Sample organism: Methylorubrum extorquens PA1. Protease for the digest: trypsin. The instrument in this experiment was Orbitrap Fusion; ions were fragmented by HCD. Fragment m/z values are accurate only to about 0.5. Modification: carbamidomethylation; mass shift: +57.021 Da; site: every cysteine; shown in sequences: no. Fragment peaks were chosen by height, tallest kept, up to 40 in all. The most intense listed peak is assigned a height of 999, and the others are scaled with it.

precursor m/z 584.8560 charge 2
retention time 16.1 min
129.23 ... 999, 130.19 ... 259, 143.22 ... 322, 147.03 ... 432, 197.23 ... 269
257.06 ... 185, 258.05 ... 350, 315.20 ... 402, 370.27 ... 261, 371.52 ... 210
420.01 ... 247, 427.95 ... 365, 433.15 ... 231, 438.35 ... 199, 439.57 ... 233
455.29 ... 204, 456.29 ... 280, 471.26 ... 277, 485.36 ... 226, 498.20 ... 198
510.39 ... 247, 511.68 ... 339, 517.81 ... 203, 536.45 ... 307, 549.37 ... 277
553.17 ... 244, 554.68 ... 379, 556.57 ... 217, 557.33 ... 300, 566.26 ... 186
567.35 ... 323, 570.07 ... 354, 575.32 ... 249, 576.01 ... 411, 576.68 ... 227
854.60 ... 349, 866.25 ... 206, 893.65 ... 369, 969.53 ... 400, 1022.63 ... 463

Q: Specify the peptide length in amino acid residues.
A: 10 residues long.

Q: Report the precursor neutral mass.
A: Result 1167.697 Da; calc: (m/z − 1.00728) × 2.

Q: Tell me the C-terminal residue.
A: Lysine, i.e. K.

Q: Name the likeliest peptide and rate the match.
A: {"AKDLRPVIEK": "near certain"}

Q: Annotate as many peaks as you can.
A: 147.03 [y1]; 371.52 [y6²⁺]; 854.60 [y7]; 427.95 [y7²⁺]; 969.53 [y8]; 485.36 [y8²⁺]; 549.37 [y9²⁺]; 315.20 [b3]; 893.65 [b8]; 1022.63 [b9]; 129.23 [y1-H2O]; 471.26 [y4-NH3]; 566.26 [b5-H2O]; 576.01 [precursor-H2O²⁺]; 576.68 [precursor-NH3²⁺]

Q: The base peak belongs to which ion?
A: The peak at m/z 129.23 is assigned to y1-H2O, which represents the last residue (K), charge 1+ after loss of water.

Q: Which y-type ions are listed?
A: y1, y6, y7, y8 and y9.

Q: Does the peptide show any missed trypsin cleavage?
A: The count is 1, after K2.